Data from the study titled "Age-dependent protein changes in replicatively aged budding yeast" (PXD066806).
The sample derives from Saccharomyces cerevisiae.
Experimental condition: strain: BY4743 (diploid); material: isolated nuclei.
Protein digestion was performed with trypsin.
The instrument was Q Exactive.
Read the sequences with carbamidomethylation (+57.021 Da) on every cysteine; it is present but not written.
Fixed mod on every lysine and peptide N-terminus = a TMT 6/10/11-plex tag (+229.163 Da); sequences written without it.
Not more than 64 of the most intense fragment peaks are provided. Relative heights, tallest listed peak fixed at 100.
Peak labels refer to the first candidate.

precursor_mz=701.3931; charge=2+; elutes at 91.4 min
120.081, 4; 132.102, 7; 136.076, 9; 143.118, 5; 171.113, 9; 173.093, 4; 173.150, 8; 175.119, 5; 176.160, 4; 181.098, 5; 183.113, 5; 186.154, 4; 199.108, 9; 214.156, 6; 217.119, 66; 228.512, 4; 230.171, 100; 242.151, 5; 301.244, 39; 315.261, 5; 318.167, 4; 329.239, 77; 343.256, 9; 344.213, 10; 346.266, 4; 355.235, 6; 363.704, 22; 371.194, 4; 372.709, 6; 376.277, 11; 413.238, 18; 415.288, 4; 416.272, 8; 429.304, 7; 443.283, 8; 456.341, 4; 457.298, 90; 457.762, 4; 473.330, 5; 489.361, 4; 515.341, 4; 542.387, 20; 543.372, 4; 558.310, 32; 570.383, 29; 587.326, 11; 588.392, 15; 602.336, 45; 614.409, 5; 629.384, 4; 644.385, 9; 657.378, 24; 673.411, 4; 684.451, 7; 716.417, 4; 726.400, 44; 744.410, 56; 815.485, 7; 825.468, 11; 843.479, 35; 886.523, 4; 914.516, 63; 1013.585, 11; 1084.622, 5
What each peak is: y2 +PT at 217.119, y3 +T at 318.167, b1 +N at 344.213, b2 +V at 443.283, b3 +D at 558.310, b4 +V at 657.378, b5 +S at 744.410, b6 +V at 843.479, b7 +A at 914.516, b8 +V at 1013.585, b9 +A at 1084.622, y2-H2O at 199.108, y4-H2O at 371.194, b5-H2O at 726.400, b6-H2O at 825.468, a2 at 415.288, a4 at 629.384, a5 at 716.417, a6 at 815.485, a7 at 886.523, int. AVA at 242.151, whole tag at 230.171
Candidate sequences:
1. NVDVSVAVATPT: 99%
Modifications: only the fixed ones
Elemental formula: C58[13C]4H105N14[15N]O21
Intensity explained: 48%
Bond coverage: 10 of 11
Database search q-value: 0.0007
Source protein: Dihydrolipoyllysine-residue acetyltransferase component of pyruvate dehydrogenase complex, mitochondrial (LAT1, P12695)
Protein positions: 341-352
Residues whose order the peaks leave open: P11-T12